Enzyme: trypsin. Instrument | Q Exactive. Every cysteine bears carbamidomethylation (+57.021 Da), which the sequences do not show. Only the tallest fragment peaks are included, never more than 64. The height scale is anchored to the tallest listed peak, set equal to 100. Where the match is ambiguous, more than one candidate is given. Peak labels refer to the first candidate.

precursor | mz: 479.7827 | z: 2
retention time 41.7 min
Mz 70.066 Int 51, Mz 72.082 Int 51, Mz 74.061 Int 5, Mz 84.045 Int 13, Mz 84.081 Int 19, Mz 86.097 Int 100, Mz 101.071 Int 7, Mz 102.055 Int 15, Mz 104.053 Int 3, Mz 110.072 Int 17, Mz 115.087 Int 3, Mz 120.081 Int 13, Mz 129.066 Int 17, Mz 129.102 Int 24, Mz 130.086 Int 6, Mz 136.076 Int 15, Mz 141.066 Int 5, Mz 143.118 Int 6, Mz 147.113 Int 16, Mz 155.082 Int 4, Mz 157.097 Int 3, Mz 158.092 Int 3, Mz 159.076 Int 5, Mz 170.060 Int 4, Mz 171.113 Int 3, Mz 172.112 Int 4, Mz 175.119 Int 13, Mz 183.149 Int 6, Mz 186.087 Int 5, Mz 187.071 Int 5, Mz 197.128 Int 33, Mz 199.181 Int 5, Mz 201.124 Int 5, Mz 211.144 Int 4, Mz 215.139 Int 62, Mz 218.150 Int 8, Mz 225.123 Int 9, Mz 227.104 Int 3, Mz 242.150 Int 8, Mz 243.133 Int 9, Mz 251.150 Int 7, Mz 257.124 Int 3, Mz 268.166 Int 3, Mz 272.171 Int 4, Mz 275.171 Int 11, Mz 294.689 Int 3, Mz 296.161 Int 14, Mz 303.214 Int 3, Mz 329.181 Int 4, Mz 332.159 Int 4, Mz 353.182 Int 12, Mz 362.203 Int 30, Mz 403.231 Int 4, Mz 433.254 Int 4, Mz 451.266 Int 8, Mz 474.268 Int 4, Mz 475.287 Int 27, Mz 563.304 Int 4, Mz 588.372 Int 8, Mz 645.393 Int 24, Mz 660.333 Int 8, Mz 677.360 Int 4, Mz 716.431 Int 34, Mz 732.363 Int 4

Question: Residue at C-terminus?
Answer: Lysine [K].

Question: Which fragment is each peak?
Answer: imm E-18 (84.045), imm K-17 (84.081), imm L/I (86.097), int(AG-28) (101.071), a1 (102.055), int(AG) (129.066), y1-18 (129.102), y1-17 (130.086), int(GL-28) (143.118), y1 (147.113), int(GL) (171.113), y2-17 (201.124), a2 (215.139), y2 (218.150), b2-18 (225.123), int(IAG) (242.150), b2 (243.133), y3 (275.171), y6^2+ (294.689), b3-18 (296.161), int(ISGA) (329.181), b4-18 (353.182), y4 (362.203), y5 (475.287), y6 (588.372), y7 (645.393), y8 (716.431)

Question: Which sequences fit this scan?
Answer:
1) EIAGLISGAK (99%)

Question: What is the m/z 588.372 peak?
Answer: That's y6 at m/z 588.372, in other words the last 6 residues (LISGAK), charge 1+.

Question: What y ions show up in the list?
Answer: y1, y2, y3, y4, y5, y6, y7 and y8.

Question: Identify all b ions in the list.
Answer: b2.

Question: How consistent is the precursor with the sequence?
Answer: Error +1.4 ppm vs. calculated m/z 479.7820.